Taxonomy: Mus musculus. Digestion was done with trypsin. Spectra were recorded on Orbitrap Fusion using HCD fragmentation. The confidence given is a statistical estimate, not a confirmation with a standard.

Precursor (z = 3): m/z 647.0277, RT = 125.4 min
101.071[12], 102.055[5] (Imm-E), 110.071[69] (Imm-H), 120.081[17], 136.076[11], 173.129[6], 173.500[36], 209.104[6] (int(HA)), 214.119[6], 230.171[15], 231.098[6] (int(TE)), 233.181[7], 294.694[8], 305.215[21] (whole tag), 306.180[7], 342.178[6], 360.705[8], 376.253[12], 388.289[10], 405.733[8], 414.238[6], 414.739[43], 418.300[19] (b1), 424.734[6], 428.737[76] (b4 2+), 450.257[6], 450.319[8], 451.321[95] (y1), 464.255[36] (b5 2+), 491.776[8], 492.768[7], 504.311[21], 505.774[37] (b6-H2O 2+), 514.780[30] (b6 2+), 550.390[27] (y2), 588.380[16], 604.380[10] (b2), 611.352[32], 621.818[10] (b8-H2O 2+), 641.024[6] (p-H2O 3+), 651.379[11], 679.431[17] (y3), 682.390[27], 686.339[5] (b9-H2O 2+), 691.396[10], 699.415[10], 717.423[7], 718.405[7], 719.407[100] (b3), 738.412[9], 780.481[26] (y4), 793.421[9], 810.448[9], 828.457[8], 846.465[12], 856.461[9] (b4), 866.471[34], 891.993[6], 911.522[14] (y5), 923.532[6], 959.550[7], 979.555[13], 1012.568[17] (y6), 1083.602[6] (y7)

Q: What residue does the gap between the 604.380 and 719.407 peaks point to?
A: It works out to 115.027, which fits aspartate (D) (residue mass 115.027).

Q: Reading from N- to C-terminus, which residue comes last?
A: That is lysine (K).

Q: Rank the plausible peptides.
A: {"[+304.2071]-LWDHATMTEVK[+304.2071]": "very high, 99%"}

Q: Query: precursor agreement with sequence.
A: Calculation gives m/z 647.0249, hence an error of +4.3 ppm.

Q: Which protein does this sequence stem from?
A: Serine-threonine kinase receptor-associated protein (Strap, Q9Z1Z2), residues 168 to 178.